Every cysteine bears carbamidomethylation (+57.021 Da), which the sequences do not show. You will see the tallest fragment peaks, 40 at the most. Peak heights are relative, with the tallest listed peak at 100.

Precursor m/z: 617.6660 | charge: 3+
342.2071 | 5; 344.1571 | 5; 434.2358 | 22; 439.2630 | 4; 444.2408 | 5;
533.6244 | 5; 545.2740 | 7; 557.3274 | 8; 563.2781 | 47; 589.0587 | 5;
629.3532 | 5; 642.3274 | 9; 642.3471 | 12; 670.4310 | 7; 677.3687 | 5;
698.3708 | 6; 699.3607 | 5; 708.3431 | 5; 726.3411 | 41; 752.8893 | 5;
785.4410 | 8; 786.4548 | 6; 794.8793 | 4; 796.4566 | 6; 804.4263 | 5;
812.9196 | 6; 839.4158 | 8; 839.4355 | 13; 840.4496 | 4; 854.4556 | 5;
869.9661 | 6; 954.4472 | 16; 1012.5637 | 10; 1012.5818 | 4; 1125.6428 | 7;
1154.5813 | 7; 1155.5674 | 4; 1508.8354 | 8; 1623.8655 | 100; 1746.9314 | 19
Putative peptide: NIDLIKSIDLYETTGR
Probability: 0.99
Modified residues: none; Molecular formula: C81H135N21O28; Calculated monoisotopic mass: 1849.9785 Da; Precursor mass error: -1.3 ppm; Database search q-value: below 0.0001; Species: Chryseobacterium nematophagum; Stretches of unproven order: N1-I2, I5-K6, S7-I8, T13-R16
Annotated peaks:
* 434.2358 = y4
* 545.2740 = y5-H2O
* 563.2781 = y5
* 698.3708 = y12²⁺
* 708.3431 = y6-H2O
* 726.3411 = y6
* 839.4355 = y7
* 954.4472 = y8
* 1012.5637 = b9
* 1125.6428 = b10
* 1154.5813 = y10
* 1508.8354 = y13
* 1623.8655 = y14

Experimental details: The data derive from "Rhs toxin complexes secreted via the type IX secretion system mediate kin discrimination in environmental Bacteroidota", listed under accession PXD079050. The biological material was derived from Chryseobacterium nematophagum. The sample: material: culture supernatant (secreted proteins); genotype: wild type; time: overnight culture; extract: TCA precipitation. Digestion: trypsin. Instrument of acquisition: timsTOF HT.